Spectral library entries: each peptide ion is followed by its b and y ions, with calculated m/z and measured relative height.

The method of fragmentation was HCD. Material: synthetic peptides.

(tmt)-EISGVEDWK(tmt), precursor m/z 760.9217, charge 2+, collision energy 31
359.213,420 b1+
376.276,190 y1+
472.297,250 b2+
559.329,150 b3+
562.355,999 y2+
616.350,110 b4+
677.382,130 y3+
715.419,150 b5+
806.425,150 y4+
844.461,150 b6+
905.493,40 y5+
959.488,849 b7+
962.514,140 y6+
1049.547,280 y7+
1145.568,70 b8+
1162.631,220 y8+

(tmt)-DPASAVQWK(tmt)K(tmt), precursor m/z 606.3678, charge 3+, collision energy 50
345.197,999 b1+
376.276,340 y1+
442.250,120 b2+
460.310,20 y3++
513.287,160 b3+
524.339,10 y4++
600.319,330 b4+
671.356,300 b5+
733.534,60 y2+
770.425,110 b6+
898.483,70 b7+
919.613,40 y3+
1047.672,20 y4+

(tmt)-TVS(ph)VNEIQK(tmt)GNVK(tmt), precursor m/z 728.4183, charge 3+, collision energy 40
331.218,699 b1+
376.276,999 y1+
430.286,270 b2+
475.344,190 y2+
502.337,130 y5++
566.366,120 y6++
589.387,180 y3+
622.908,140 y7++
646.409,420 y4+
687.429,90 y8++
744.451,90 y9++
1003.666,80 y5+

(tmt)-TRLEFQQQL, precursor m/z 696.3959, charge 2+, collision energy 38
132.102,150 y1+
260.160,140 y2+
331.218,70 b1+
365.226,480 b4++
388.219,30 y3+
438.761,180 b5++
487.319,120 b2+
502.790,829 b6++
566.819,999 b7++
630.849,549 b8++
729.446,200 b4+
876.514,150 b5+
1004.573,280 b6+
1061.574,30 y8+
1132.631,160 b7+

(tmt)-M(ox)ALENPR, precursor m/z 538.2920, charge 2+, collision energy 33
175.119,349 y1+
272.172,541 y2+
377.206,217 b1+
386.215,999 y3+
448.243,108 b2+
515.257,60 y4+
561.327,205 b3+
628.341,229 y5+
690.369,541 b4+
699.378,578 y6+
804.412,626 b5+
901.465,96 b6+

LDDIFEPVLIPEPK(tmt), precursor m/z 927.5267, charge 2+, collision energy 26
344.145,90 b3+
376.276,30 y1+
457.229,40 b4+
473.328,200 y2+
561.360,80 y8++
602.371,10 y3+
604.298,30 b5+
625.882,20 y9++
699.424,999 y4+
733.340,130 b6+
812.508,190 y5+
925.592,100 y6+
929.461,50 b8+
1024.660,10 y7+
1042.546,100 b9+
1121.713,490 y8+
1155.630,100 b10+
1250.756,50 y9+
1397.824,50 y10+